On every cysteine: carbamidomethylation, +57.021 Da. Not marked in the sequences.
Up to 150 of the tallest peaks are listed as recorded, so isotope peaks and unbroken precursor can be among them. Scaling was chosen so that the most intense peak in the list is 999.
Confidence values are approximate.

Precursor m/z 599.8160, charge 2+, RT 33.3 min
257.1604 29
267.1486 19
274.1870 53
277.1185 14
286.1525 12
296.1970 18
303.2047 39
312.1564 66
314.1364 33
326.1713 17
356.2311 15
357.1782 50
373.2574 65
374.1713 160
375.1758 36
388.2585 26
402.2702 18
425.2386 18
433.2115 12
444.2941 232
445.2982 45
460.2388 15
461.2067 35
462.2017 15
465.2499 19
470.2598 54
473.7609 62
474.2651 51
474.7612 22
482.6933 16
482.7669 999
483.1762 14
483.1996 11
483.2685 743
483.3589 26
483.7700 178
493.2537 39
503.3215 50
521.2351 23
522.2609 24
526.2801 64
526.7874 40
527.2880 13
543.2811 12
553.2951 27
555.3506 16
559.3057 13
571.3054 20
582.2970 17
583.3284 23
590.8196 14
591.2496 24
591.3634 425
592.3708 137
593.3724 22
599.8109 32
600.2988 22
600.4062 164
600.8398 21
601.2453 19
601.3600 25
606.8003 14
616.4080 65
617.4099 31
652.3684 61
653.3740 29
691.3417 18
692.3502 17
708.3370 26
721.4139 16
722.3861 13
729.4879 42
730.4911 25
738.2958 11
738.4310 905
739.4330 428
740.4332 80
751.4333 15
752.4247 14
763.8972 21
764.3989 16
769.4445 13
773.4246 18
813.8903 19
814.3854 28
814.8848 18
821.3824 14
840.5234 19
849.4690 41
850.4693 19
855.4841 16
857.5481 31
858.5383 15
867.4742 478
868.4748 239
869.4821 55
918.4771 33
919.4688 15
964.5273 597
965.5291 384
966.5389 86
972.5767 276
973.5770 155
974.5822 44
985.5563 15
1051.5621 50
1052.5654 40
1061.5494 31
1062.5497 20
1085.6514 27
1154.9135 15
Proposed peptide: FSPEFFAVVR
Conf.: near certain
Alternatives: none in contention
Modifications: none; Monoisotopic mass: 1197.6182 Da; Explained intensity: 75%; From protein: Peptide chain release factor 3 (prfC, Q1CZP6); Residues: 393-402; Taxon: Myxococcus xanthus; Neutral mass: 1197.617 Da; Residues the ladder does not order: V9-R10
Fragment assignments:
- y2-NH3, 257.1604
- y2, 274.1870
- internal EF, 277.1185
- internal SPE, 314.1364
- y3-NH3, 356.2311
- y3, 373.2574
- internal PEF, 374.1713
- internal PEF isotope, 375.1758
- y7-H2O^2+, 425.2386
- a4, 433.2115
- y4, 444.2941
- y4 isotope, 445.2982
- b4, 461.2067
- internal FFAV, 465.2499
- y8-H2O^2+, 473.7609
- y8-H2O^2+ isotope, 474.2651
- y8^2+, 482.7669
- y8^2+ isotope, 483.2685
- y8^2+ 2nd isotope, 483.7700
- y9^2+, 526.2801
- y5, 591.3634
- y5 isotope, 592.3708
- y5 2nd isotope, 593.3724
- internal PEFFAV, 691.3417
- y6, 738.4310
- y6 isotope, 739.4330
- y6 2nd isotope, 740.4332
- y7-H2O, 849.4690
- y7-H2O isotope, 850.4693
- y7, 867.4742
- y7 isotope, 868.4748
- y7 2nd isotope, 869.4821
- y8, 964.5273
- y8 isotope, 965.5291
- y8 2nd isotope, 966.5389
- y9, 1051.5621
- y9 isotope, 1052.5654
Further peaks fit a co-eluting peptide: LIDQLLTVVKG [z=2] - y3 303.2047, y4 402.2702, b4 470.2598, y5 503.3215, y6 616.4080, y7 729.4879, y8 857.5481, y9 972.5767

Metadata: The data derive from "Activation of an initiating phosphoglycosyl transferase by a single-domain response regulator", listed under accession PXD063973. The sample under study is from Myxococcus xanthus DK 1622. Experimental condition: strain: DK1622 background; material: cells. The proteins were cleaved with trypsin. Instrument: Orbitrap Exploris 480; fragmentation: HCD.